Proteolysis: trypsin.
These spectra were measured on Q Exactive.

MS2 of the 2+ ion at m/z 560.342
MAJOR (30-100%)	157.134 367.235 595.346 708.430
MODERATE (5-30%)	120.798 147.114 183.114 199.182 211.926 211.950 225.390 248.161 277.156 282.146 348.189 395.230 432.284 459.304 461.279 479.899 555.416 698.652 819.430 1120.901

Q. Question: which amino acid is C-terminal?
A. That is lysine (K).

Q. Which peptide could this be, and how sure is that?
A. QVAILYALTK (99%)

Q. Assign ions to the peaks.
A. 708.430 = y6; 595.346 = y5; 432.284 = y4; 248.161 = y2; 395.230 = b4-NH3; 147.114 = y1; 282.146 = b3-NH3; 277.156 = internal-LY; 461.279 = internal-AILY

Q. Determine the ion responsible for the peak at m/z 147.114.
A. m/z 147.114 is assigned as y1, that is, the last residue (K), charge 1+.

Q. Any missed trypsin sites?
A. None.

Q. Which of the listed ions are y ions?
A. y1, y2, y4, y5 and y6.